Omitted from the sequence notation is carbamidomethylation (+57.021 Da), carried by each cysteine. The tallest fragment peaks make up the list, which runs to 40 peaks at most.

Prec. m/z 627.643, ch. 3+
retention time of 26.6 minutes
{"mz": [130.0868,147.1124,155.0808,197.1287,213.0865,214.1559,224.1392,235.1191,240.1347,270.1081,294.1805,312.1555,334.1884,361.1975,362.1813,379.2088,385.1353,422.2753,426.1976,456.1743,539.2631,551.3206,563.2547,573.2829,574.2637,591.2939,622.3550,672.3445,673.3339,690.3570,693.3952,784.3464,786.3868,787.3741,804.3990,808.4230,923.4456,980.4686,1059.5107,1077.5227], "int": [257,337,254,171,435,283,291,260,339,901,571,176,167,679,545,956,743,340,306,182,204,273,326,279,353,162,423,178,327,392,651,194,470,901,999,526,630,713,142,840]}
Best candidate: QLHPDVNPGDDAAEKFK
Assignment confidence: almost certain
Modified residues: none
Matched intensity: 93%
Backbone bonds with an ion: 13 of 16
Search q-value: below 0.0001
Neutral mass: 1879.907 Da
Residues whose order the peaks leave open: Q1-H3, P4-D5
What each peak is: y1-NH3 130.0868, y1 147.1124, int(PG) 155.0808, int(PD) 213.0865, a2 214.1559, b2-H2O 224.1392, int(HP) 235.1191, int(PGD) 270.1081, y2 294.1805, int(PDV) 312.1555, b3-H2O 361.1975, b3-NH3 362.1813, b3 379.2088, int(PGDD) 385.1353, y3 422.2753, int(PDVN) 426.1976, int(PGDDA) 456.1743, y10²⁺ 539.2631, y4 551.3206, b5-H2O 573.2829, b5-NH3 574.2637, b5 591.2939, y5 622.3550, b6-H2O 672.3445, b6-NH3 673.3339, b6 690.3570, y6 693.3952, b7-H2O 786.3868, b7-NH3 787.3741, b7 804.3990, y7 808.4230, y8 923.4456, y9 980.4686, y10-H2O 1059.5107, y10 1077.5227

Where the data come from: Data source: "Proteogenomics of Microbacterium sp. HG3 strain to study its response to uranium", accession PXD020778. Species sampled: Microbacterium sp. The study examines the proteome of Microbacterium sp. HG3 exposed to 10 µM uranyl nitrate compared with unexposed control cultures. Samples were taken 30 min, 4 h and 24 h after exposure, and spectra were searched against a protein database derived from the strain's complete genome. Sample details: strain: HG3. Proteolytic enzyme: trypsin. Acquisition instrument: Q Exactive HF.